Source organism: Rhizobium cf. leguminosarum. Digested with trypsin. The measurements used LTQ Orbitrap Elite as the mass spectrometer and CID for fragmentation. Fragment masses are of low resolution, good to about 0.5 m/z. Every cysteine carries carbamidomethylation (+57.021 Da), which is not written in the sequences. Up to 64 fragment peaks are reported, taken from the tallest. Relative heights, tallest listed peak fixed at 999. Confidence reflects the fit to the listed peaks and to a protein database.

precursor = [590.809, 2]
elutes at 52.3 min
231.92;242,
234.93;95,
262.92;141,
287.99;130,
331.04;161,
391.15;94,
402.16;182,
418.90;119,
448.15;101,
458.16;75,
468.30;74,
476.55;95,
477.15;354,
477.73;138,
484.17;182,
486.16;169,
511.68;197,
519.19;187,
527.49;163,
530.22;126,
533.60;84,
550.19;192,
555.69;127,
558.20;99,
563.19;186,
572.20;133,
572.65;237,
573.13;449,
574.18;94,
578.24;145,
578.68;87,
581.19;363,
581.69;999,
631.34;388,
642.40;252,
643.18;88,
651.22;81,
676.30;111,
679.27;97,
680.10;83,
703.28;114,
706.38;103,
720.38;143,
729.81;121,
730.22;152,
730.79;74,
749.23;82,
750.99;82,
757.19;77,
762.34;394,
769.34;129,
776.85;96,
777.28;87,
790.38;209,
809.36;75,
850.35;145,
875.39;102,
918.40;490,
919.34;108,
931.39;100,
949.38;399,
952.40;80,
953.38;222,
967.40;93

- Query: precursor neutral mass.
  The neutral mass is 1179.603 Da, from (m/z − 1.00728) × 2.

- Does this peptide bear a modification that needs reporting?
  No, none.

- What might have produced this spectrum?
  1) GTFLMTQAVGR (prob. 99%)

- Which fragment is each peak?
  231.92 (y(2)) | 287.99 (b(3)-18) | 331.04 (y(3)) | 391.15 (a(4)) | 402.16 (y(4)) | 511.68 (y(9)(2+)) | 530.22 (y(5)) | 550.19 (b(5)) | 581.69 (precursor-18(2+)) | 631.34 (y(6)) | 651.22 (b(6)) | 762.34 (y(7)) | 850.35 (b(8)) | 875.39 (y(8)) | 931.39 (b(9)-18) | 949.38 (b(9))

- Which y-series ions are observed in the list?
  y2, y3, y4, y5, y6, y7, y8 and y9.

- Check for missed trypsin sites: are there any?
  It has none.